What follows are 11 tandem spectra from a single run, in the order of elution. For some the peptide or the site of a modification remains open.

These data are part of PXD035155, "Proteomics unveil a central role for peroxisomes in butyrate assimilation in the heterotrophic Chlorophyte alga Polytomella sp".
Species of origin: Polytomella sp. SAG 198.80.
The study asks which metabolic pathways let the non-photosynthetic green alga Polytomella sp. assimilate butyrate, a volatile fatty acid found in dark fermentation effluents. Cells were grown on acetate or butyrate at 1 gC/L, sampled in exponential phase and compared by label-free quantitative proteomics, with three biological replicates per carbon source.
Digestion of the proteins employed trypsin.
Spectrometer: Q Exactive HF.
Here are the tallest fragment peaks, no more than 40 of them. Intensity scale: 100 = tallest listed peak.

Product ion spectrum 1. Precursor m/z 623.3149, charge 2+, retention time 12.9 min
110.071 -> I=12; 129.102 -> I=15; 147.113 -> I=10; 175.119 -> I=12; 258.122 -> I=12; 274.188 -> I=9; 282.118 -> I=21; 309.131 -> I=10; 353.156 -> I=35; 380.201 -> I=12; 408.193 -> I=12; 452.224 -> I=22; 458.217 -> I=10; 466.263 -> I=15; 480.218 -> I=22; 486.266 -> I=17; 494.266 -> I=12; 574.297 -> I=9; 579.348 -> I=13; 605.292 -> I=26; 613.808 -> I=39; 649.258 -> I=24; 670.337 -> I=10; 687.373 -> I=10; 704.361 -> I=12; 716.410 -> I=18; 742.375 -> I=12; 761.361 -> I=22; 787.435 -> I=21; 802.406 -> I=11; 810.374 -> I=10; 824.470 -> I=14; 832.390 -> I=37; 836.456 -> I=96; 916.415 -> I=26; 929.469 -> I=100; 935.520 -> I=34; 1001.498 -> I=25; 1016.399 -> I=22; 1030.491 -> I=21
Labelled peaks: y1 +K = 147.11, y4 +ATF = 466.26, y5 +L = 579.35, y6 +H = 716.41, y7 +A = 787.44, y9 2+ +AE = 494.27, y1-H2O = 129.10, b6-NH3 = 649.26, b7-H2O = 761.36, b8-H2O = 832.39, parent-H2O 2+ = 613.81, imm H = 110.07
Best candidate: QEAEAHLATFK as its M+1 isotope (fairly high)

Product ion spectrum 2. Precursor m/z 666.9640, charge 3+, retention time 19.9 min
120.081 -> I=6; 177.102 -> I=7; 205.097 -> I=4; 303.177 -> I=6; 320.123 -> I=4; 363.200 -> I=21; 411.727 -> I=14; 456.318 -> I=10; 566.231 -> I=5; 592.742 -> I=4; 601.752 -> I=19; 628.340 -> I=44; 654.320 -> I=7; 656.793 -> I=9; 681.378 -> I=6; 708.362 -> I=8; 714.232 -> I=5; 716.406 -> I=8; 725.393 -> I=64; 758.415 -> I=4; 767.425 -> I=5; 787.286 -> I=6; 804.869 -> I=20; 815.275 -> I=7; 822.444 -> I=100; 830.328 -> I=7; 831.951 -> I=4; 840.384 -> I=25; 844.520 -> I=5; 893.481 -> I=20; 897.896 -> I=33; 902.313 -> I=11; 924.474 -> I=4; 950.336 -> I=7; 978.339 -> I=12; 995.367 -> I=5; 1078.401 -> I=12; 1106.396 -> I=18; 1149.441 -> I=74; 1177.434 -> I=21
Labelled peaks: y2 +QR = 303.18, y5 +PVE = 628.34, y6 +P = 725.39, y6 2+ = 363.20, y7 +P = 822.44, y7 2+ = 411.73, y8 +A = 893.48, y14 2+ = 804.87, y15 2+ +A = 840.38, y16 2+ +D = 897.90, b2 +GF = 205.10, b3 +D = 320.12, b7 = 714.23, b8 +T = 815.28, b9 +Y = 978.34, b10 +Q = 1106.40, b11 +A = 1177.43, y6-NH3 = 708.36, a2 = 177.10, a8 = 787.29, a10 = 1078.40, a11 = 1149.44, imm F = 120.08
Best candidate: GFDAGEDTYQAPPPVEQR + a sodium ion in place of a proton (+21.982 Da) (site open) (fairly high)

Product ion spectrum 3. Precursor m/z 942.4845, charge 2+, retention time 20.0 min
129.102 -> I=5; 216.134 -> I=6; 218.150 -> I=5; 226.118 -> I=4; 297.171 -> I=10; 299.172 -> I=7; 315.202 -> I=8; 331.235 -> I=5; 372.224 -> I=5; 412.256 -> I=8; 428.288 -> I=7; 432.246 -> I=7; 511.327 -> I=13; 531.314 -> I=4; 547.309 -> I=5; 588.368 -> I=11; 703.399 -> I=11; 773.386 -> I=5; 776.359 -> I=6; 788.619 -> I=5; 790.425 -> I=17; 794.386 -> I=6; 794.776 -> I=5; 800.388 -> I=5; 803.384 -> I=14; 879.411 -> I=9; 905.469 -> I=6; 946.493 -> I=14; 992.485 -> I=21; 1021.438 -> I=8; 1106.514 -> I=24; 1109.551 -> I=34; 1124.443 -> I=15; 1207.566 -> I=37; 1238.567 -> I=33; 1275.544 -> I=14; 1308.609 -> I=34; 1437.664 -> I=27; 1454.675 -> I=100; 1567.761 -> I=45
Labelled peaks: y2 +AK = 218.15, y3 +I = 331.24, y5 +KE = 588.37, y6 +D = 703.40, y8 +GW = 946.49, y9 +Y = 1109.55, y12 +SEE = 1454.68, y13 +L = 1567.76, b2 +SK = 216.13, b3 +V = 315.20, b4 +L = 428.29, b13 2+ = 776.36, y1-H2O = 129.10, y12-NH3 = 1437.66
Best candidate: SKVLSEEYGWDKEIAK as its M+2 isotope (high)

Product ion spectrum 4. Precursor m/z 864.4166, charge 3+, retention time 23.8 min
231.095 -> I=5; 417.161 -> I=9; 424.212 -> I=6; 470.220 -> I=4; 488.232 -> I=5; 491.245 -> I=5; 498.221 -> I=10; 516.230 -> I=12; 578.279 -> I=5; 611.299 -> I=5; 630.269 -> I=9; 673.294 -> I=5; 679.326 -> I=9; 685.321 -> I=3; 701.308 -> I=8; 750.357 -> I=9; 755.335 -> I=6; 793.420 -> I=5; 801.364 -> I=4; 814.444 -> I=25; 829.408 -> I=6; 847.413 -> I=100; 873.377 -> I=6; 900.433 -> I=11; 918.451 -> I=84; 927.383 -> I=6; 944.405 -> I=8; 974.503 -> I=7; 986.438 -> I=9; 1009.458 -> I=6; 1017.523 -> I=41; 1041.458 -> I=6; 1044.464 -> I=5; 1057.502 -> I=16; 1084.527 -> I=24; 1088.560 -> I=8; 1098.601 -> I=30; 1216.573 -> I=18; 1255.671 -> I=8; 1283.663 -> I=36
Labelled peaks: y5 = 491.25, y6 +S = 578.28, y7 +T = 679.33, y8 +A = 750.36, y9 +P = 847.41, y9 2+ = 424.21, y10 +A = 918.45, y11 +V = 1017.52, y12 +A = 1088.56, b2 +TE = 231.10, b4 +AD = 417.16, b5 +V = 516.23, b8 +IGD = 801.36, b9 +V = 900.43, y9-H2O = 829.41, b5-H2O = 498.22, b6-H2O = 611.30, a5 = 488.23
Best candidate: TEADVIGDVSGAGTNNAVAPATSSADAK as its M+2 isotope (fairly high)

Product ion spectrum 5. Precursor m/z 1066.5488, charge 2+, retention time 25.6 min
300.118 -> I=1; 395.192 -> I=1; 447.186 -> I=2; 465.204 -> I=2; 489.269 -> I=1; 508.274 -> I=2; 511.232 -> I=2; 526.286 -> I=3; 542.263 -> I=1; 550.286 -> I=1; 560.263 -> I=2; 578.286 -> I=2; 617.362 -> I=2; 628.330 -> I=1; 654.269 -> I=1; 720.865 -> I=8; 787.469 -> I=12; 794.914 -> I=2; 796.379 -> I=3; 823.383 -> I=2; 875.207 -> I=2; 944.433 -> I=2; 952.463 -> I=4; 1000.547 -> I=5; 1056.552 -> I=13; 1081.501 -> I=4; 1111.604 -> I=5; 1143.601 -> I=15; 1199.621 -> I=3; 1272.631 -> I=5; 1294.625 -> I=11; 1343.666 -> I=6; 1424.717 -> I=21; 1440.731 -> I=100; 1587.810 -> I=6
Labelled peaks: y4 = 489.27, y5 +K = 617.36, y7 +GL = 787.47, y10 +GPD = 1056.55, y11 +S = 1143.60, y12 +E = 1272.63, y13 +A = 1343.67, y14 +P = 1440.73, y14 2+ = 720.87, y15 +F = 1587.81, y18-NH3 2+ = 944.43, b5-H2O = 526.29
Best candidate: IIDTTFPAESGPDGLKENVK as its M+1 isotope (fairly high)

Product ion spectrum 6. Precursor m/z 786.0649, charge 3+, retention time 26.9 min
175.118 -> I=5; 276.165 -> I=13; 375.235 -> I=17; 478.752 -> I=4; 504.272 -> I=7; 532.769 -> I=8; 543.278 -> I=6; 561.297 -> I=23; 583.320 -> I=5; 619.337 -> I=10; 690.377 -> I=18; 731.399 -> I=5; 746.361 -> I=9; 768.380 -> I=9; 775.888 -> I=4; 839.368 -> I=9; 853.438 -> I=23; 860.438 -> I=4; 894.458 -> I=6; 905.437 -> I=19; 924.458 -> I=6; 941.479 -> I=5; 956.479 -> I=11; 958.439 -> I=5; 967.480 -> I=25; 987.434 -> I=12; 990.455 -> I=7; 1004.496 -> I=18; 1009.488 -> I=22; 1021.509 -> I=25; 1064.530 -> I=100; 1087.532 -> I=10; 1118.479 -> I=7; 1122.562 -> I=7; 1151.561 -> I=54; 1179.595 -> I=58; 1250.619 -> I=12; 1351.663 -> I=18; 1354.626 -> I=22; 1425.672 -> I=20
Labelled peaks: y1 +R = 175.12, y2 +T = 276.17, y5 +TEI = 619.34, y6 +A = 690.38, y7 +Y = 853.44, y8 +N = 967.48, y9 +P = 1064.53, y9 2+ = 532.77, y10 +S = 1151.56, y11 +V = 1250.62, b9 = 905.44, b10 +V = 1004.50, b11-H2O = 1087.53
Best candidate: SGIM(ox)SADKVVTVSPNYATEITR as its M+1 isotope (high)

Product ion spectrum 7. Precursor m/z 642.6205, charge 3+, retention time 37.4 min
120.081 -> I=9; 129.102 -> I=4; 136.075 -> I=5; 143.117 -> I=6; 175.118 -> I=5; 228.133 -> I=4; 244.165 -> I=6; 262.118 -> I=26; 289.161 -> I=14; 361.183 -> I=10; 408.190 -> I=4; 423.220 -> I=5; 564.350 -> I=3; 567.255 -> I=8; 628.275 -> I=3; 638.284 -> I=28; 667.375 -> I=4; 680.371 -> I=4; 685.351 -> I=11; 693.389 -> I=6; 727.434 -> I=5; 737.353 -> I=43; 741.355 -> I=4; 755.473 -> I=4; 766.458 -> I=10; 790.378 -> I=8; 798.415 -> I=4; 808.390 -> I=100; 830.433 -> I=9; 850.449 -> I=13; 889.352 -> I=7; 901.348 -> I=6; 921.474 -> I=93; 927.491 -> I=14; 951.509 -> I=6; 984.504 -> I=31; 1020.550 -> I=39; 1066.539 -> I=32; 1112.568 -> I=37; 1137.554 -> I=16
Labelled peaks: y3 +FEK = 423.22, y5 +YV = 685.35, y7 +EL = 927.49, y8 +G = 984.50, y9 +Q = 1112.57, y1-H2O = 129.10, imm F = 120.08, imm Y = 136.08
Best candidate: NWDEHMQGELYVFEK as its M+1 isotope (low)

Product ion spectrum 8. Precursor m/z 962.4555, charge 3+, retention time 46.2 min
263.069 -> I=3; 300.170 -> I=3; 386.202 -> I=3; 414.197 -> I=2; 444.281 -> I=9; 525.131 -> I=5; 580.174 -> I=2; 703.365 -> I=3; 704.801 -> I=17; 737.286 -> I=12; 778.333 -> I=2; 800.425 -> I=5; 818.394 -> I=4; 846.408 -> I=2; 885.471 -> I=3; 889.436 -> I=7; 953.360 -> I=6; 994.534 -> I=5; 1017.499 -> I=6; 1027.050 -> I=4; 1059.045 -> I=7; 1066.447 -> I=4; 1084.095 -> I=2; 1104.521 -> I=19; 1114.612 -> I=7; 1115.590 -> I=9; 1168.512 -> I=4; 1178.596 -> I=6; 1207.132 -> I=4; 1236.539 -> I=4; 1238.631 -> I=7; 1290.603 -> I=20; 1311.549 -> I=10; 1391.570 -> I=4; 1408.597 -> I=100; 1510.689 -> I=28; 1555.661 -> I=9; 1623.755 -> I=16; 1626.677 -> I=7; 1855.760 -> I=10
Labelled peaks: y4 = 444.28, y10 = 1178.60, y14 2+ = 800.43, y16 2+ +GL = 885.47, y18 2+ +FA = 994.53, y19 2+ +E = 1059.05, y20 2+ +L = 1115.59, y22 2+ +DM = 1238.63, b4 = 525.13, y19-CH4SO 2+ = 1027.05
Best candidate: DMM(diox)DMLEFAGLHGVKPM(ox)IETFPLSK (very low); alternatively DM(diox)MDMLEFAGLHGVKPM(ox)IETFPLSK (very low)
The fragments leave the site open.

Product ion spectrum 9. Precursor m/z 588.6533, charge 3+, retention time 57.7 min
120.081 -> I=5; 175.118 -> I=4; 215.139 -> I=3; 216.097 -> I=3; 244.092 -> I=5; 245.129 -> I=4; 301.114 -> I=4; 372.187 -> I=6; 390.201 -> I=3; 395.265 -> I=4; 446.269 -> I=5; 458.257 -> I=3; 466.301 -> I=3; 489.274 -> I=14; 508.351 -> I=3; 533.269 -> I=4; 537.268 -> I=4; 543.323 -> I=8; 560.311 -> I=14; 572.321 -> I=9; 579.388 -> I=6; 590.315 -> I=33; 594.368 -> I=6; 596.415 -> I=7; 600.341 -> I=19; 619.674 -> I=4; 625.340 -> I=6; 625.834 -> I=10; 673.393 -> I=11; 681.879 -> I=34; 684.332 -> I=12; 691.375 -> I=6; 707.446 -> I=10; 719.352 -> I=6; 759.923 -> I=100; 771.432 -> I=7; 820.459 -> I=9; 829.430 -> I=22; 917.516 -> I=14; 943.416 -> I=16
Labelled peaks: y3 +QDK = 390.20, y4 +F = 537.27, y5 +F = 684.33, y8 +GSD = 943.42, b5 = 508.35, b6 +A = 579.39, b7 +Q = 707.45, y3-H2O = 372.19, imm F = 120.08
Best candidate: IPLLAAQLGSDFFQDK as its M+1 isotope (fairly high)

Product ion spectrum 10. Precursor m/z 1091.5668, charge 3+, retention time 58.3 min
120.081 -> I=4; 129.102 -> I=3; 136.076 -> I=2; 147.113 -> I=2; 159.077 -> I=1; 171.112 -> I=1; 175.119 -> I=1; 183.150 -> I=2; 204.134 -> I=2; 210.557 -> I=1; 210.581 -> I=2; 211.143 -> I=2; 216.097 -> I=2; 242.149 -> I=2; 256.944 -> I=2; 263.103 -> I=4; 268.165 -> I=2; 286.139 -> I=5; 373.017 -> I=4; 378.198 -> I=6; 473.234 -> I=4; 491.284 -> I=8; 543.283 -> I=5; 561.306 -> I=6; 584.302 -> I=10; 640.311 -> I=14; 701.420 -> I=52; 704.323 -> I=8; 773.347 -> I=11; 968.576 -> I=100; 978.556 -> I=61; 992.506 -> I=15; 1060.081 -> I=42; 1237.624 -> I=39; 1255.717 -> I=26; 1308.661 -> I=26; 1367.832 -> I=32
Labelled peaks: y1 +K = 147.11, y2 +G = 204.13, y4 +SS = 378.20, y5 +L = 491.28, y7 +PI = 701.42, y10 +PAV = 968.58, y14 = 1367.83, y20 2+ = 978.56, y21 2+ +Y = 1060.08, y1-H2O = 129.10, b8-H2O = 773.35, internal-TG = 159.08, internal-GL = 171.11, internal-PI-CO = 183.15, internal-PI = 211.14, internal-FD = 263.10, internal-PAV = 268.17, internal-GLD = 286.14, imm F = 120.08, imm Y = 136.08
Best candidate: AAFDN(deam)TGLDFVYPYGATVSALKPAVPILSSGK as its M+2 isotope (medium); alternatively AAFDNTGLDFVYPYGATVSALKPAVPILSSGK as its M+3 isotope (very low)
Either deamidation, or the instrument picked a heavier isotope.

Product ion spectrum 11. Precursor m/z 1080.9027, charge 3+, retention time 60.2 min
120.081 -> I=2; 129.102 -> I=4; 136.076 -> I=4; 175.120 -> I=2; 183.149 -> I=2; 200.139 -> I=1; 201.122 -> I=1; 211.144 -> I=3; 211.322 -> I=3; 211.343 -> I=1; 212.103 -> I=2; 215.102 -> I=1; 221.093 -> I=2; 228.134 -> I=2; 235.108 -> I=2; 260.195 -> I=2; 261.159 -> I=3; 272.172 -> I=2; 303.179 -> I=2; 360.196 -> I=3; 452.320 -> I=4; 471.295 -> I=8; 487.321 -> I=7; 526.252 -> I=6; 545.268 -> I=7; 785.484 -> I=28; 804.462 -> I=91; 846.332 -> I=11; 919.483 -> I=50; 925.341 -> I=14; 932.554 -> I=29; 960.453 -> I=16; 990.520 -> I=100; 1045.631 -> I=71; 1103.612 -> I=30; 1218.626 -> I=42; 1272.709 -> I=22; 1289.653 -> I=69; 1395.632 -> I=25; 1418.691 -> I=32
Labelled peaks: y2 +IK = 260.20, y4 +NI = 487.32, y7 +GPY = 804.46, y8 +D = 919.48, y9 +A = 990.52, y10 +I = 1103.61, y11 +D = 1218.63, y12 +A = 1289.65, y13 +E = 1418.69, b2 +YG = 221.09, b7 = 785.48, b8 +F = 932.55, b9 +L = 1045.63, y1-H2O = 129.10, internal-PI-CO = 183.15, internal-IN-CO = 200.14, internal-PI = 211.14, internal-IN = 228.13, internal-YA = 235.11, internal-IF = 261.16, internal-LKPI = 452.32, internal-PIIF = 471.30, imm F = 120.08, imm Y = 136.08
Best candidate: YGLKPIIFLINNGGYASEADIADGPYNIIK as its M+1 isotope (low); alternatively YGLKPIIFLINN(deam)GGYASEADIADGPYNIIK (very low); alternatively YGLKPIIFLIN(deam)NGGYASEADIADGPYNIIK (very low)
Either deamidation, or the instrument picked a heavier isotope.